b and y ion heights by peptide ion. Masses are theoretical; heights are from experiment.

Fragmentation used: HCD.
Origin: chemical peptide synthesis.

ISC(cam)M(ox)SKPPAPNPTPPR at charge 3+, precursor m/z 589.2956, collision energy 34
- peak_mz = 175.119 rel = 12 ion = y1
- peak_mz = 201.123 rel = 12 ion = b2
- peak_mz = 272.172 rel = 7 ion = y2
- peak_mz = 284.166 rel = 14 ion = y5(2+)
- peak_mz = 341.188 rel = 1 ion = y6(2+)
- peak_mz = 361.154 rel = 2 ion = b3
- peak_mz = 369.224 rel = 38 ion = y3
- peak_mz = 389.714 rel = 13 ion = y7(2+)
- peak_mz = 410.688 rel = 1 ion = b7(2+)
- peak_mz = 470.272 rel = 9 ion = y4
- peak_mz = 508.189 rel = 1 ion = b4
- peak_mz = 522.285 rel = 47 ion = y10(2+)
- peak_mz = 567.325 rel = 100 ion = y5
- peak_mz = 586.333 rel = 4 ion = y11(2+)
- peak_mz = 595.221 rel = 2 ion = b5
- peak_mz = 681.368 rel = 15 ion = y6
- peak_mz = 703.366 rel = 4 ion = y13(2+)
- peak_mz = 723.316 rel = 2 ion = b6
- peak_mz = 778.421 rel = 34 ion = y7
- peak_mz = 783.382 rel = 4 ion = y14(2+)
- peak_mz = 826.898 rel = 6 ion = y15(2+)
- peak_mz = 849.458 rel = 5 ion = y8
- peak_mz = 946.510 rel = 16 ion = y9
- peak_mz = 988.459 rel = 6 ion = b9
- peak_mz = 1043.563 rel = 57 ion = y10

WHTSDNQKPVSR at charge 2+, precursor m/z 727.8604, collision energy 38
- peak_mz = 175.119 rel = 12 ion = y1
- peak_mz = 262.151 rel = 6 ion = y2
- peak_mz = 324.146 rel = 100 ion = b2
- peak_mz = 361.219 rel = 2 ion = y3
- peak_mz = 425.193 rel = 7 ion = b3
- peak_mz = 458.272 rel = 44 ion = y4
- peak_mz = 566.291 rel = 4 ion = y10(2+)
- peak_mz = 586.367 rel = 12 ion = y5
- peak_mz = 634.821 rel = 15 ion = y11(2+)
- peak_mz = 714.426 rel = 5 ion = y6
- peak_mz = 741.295 rel = 2 ion = b6
- peak_mz = 828.469 rel = 35 ion = y7
- peak_mz = 869.354 rel = 3 ion = b7
- peak_mz = 943.496 rel = 8 ion = y8
- peak_mz = 1030.528 rel = 39 ion = y9
- peak_mz = 1131.575 rel = 83 ion = y10
- peak_mz = 1268.634 rel = 3 ion = y11

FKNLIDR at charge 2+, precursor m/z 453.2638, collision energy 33
- peak_mz = 175.119 rel = 25 ion = y1
- peak_mz = 276.171 rel = 9 ion = b2
- peak_mz = 290.146 rel = 4 ion = y2
- peak_mz = 379.730 rel = 13 ion = y6(2+)
- peak_mz = 390.214 rel = 4 ion = b3
- peak_mz = 403.230 rel = 12 ion = y3
- peak_mz = 516.314 rel = 22 ion = y4
- peak_mz = 630.357 rel = 100 ion = y5
- peak_mz = 758.452 rel = 9 ion = y6